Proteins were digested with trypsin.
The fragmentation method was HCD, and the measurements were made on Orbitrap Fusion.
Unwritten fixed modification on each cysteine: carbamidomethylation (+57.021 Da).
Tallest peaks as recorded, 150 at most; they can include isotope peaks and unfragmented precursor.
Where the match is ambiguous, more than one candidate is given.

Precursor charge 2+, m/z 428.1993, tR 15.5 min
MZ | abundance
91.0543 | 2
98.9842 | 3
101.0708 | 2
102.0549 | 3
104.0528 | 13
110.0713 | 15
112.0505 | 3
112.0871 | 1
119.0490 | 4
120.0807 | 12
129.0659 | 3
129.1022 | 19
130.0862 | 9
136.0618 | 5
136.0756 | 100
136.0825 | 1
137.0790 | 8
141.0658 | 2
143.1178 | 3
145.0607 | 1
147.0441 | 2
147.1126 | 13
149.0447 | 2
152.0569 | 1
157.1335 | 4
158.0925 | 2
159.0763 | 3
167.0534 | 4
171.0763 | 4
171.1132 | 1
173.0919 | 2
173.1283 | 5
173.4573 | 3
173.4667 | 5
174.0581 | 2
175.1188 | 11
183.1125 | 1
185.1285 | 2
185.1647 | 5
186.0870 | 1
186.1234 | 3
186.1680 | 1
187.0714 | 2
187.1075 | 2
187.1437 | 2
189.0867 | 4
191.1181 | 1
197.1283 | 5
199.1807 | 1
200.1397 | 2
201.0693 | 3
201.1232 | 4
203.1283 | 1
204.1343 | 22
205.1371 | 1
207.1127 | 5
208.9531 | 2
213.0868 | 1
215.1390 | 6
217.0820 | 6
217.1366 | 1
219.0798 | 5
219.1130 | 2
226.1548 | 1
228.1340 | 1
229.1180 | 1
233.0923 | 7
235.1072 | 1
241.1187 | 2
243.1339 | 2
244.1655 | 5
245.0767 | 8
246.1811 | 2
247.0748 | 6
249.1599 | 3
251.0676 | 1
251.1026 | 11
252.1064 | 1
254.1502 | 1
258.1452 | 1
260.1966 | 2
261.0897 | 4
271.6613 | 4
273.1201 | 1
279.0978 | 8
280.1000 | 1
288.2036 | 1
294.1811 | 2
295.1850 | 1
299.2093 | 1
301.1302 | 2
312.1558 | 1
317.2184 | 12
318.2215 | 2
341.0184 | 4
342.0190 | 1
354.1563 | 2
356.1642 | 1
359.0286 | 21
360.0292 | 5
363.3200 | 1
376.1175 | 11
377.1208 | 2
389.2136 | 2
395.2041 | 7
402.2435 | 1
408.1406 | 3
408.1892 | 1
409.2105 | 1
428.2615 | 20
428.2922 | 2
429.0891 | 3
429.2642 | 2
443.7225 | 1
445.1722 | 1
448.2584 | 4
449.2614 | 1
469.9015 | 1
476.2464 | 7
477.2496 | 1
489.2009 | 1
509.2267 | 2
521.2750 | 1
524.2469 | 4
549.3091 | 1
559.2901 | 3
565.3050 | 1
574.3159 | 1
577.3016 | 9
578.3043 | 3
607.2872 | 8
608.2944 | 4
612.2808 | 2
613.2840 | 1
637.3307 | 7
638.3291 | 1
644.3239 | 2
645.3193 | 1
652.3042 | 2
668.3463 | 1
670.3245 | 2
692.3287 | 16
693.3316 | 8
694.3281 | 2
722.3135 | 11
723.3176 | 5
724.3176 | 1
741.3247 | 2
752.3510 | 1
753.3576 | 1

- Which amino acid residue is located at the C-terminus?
  Residue: lysine (K).

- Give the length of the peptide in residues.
  7 amino acid residues.

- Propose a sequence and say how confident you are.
  YDEMIGK [very likely]

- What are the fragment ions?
    147.1126 y1
  204.1343 y2
  317.2184 y3
  448.2584 y4
  577.3016 y5
  692.3287 y6
  279.0978 b2
  408.1406 b3
  129.1022 y1-18
  130.0862 y1-17
  186.1234 y2-18
  187.1075 y2-17
  299.2093 y3-18
  559.2901 y5-18
  261.0897 b2-18
  251.1026 a2
  143.1178 int IG-28
  171.1132 int IG
  217.0820 int DE-28
  245.0767 int DE
  376.1175 int DEM
  489.2009 int DEMI
  102.0549 E immonium
  104.0528 M immonium
  136.0756 Y immonium
  137.0790 Y immonium 13C
  205.1371 y2 13C
  252.1064 a2 13C
  280.1000 b2 13C
  318.2215 y3 13C
  377.1208 int DEM 13C
  449.2614 y4 13C
  578.3043 y5 13C
  693.3316 y6 13C

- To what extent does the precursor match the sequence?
  Expected m/z 428.1995; deviation -0.4 ppm.

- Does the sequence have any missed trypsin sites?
  Zero missed sites.

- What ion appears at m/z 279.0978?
  You are looking at b2 at m/z 279.0978, which corresponds to the first 2 residues (YD), charge 1+.

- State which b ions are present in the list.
  b2 and b3.